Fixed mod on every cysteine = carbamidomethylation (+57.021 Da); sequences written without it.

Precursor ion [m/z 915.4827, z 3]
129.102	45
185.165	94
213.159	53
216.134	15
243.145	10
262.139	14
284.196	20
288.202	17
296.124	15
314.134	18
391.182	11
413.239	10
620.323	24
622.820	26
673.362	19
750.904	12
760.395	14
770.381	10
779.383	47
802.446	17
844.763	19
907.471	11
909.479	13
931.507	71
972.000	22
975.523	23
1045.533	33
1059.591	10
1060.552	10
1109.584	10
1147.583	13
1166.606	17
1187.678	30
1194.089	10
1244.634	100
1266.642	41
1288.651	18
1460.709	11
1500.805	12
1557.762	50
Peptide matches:
1. VIAENKFGLSKPSEPSEPTITKEDK - 99%
Elemental formula: C121H198N30O42
Calculated monoisotopic mass: 2743.4280 Da
Explained intensity: 90%
Backbone bonds with an ion: 16 of 24
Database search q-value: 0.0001
Species: Homo sapiens
Residues the ladder does not order: V1-I2, G8-S10, S13-E14, P18-I20, T21-K22, D24-K25
Marked peaks:
- 262.139: y(2)
- 391.182: y(3)
- 620.323: y(5)
- 931.507: y(8)
- 1060.552: y(9)
- 1147.583: y(10)
- 1244.634: y(11)
- 622.820: y(11)^2
- 1460.709: y(13)
- 1557.762: y(14)
- 779.383: y(14)^2
- 972.000: y(18)^2
- 1045.533: y(19)^2
- 1109.584: y(20)^2
- 1166.606: y(21)^2
- 1266.642: y(23)^2
- 844.763: y(23)^3
- 213.159: b(2)
- 284.196: b(3)
- 413.239: b(4)
- 802.446: b(7)
- 1059.591: b(10)
- 1187.678: b(11)
- 1500.805: b(14)
- 750.904: b(14)^2
- 907.471: b(17)^2
- 129.102: y(1)-H2O
- 770.381: y(14)-H2O^2
- 185.165: a(2)
- 909.479: p-H2O^3
- 216.134: internal SK
- 243.145: internal NK
- 296.124: internal PSE-H2O
- 314.134: internal PSE

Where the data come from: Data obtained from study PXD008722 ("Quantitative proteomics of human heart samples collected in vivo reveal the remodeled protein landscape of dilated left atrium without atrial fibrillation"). Taxonomy: Homo sapiens. Sample details: material: right atrium biopsy; clinical group: mitral valve regurgitation; fraction: 12. Proteins were proteolysed with trypsin. Acquisition: HCD on Q Exactive.